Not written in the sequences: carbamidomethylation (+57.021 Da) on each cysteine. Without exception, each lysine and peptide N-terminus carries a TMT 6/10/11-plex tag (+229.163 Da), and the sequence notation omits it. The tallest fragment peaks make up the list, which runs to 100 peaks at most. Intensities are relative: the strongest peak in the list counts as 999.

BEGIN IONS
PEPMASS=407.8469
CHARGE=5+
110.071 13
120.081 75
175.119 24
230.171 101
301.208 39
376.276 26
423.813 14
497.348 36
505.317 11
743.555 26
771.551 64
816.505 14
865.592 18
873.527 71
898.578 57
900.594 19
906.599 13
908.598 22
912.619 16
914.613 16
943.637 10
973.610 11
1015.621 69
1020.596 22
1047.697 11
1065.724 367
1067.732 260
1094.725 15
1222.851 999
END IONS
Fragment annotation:
mz,ion
230.17,tag ion
120.08,immonium F
873.53,y5
1015.62,b5
771.55,b3
301.21,b1
743.56,a3
175.12,y1
1020.60,y6
900.59,b4
816.51,y4
110.07,immonium H
Interpretation: ALKEDFGFKHR [0.99]
Mods: only the fixed ones; Chemical formula: C86[13C]12H154N21[15N]3O22; Monoisotopic mass: 2034.1983 Da; Intensity explained: 22%; Backbone bonds with an ion: 7 of 10; Species: Homo sapiens; Precursor neutral mass: 2034.198 Da

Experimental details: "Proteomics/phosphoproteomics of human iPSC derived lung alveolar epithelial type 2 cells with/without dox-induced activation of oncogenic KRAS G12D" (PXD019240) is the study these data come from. The sample was obtained from Homo sapiens. Experimental condition: strain: iPSC line with NKX2-1 GFP and SFTPC tdTomato reporters; material: iPSC-derived alveolar epithelial type 2 cells; genotype: doxycycline-inducible KRAS G12D in AAVS1; extract: whole proteome; tmt mix: doxycycline vs vehicle. Proteins were cut into peptides with trypsin. Tandem mass spectra were obtained on Q Exactive HF-X. Peaks come from MaxQuant's processed lists, in which most multiply charged fragments are given as 1+.